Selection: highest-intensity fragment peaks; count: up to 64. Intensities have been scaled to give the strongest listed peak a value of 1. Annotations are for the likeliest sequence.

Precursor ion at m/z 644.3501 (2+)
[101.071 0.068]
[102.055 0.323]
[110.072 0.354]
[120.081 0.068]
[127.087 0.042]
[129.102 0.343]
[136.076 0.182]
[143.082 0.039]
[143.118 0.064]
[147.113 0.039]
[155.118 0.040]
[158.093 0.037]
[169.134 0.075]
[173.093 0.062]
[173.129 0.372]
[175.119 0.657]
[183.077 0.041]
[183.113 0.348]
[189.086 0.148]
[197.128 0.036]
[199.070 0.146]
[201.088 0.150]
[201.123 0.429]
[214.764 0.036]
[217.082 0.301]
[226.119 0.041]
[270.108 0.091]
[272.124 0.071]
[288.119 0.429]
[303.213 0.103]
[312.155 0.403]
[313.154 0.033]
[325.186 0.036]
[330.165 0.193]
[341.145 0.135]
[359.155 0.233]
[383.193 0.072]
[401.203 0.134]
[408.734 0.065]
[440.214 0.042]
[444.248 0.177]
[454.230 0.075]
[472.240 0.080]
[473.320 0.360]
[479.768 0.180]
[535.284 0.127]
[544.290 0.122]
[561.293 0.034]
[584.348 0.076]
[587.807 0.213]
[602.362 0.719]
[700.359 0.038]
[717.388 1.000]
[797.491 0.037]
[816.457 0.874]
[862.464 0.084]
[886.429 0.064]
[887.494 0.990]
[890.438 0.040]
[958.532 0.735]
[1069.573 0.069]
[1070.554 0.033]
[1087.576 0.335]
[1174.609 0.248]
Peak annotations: E immonium (102.06), internal-AA (143.08), y1-NH3 (158.09), internal-EA-CO (173.09), a2 (173.13), y1 (175.12), internal-EA-H2O (183.08), b2-H2O (183.11), internal-SE-CO (189.09), internal-SE-H2O (199.07), internal-EA (201.09), b2 (201.12), internal-SE (217.08), internal-SEA-H2O (270.11), internal-EAA (272.12), internal-SEA (288.12), y2 (303.21), b3-H2O (312.16), b3 (330.17), internal-SEAA (359.16), b4-H2O (383.19), b4 (401.20), y7^2 (408.73), y8^2 (444.25), b5-H2O (454.23), b5 (472.24), y4 (473.32), y9^2 (479.77), y10-H2O^2 (535.28), y10^2 (544.29), y5-H2O (584.35), y11^2 (587.81), y5 (602.36), y6-NH3 (700.36), y6 (717.39), y7 (816.46), y8 (887.49), y9 (958.53), y10-NH3 (1070.55), y10 (1087.58), y11 (1174.61)
Best candidate: LSEAAVDEGLKR, 0.99
Mass error: +2.0 ppm | Explained intensity: 85% | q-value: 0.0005 | Protein's organism: Dreissena polymorpha | Neutral mass: 1286.686 Da

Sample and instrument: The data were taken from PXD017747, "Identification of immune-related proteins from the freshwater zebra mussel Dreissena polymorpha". This one is from Dreissena polymorpha. Digestion was done with trypsin. For these measurements the instrument was Q Exactive HF.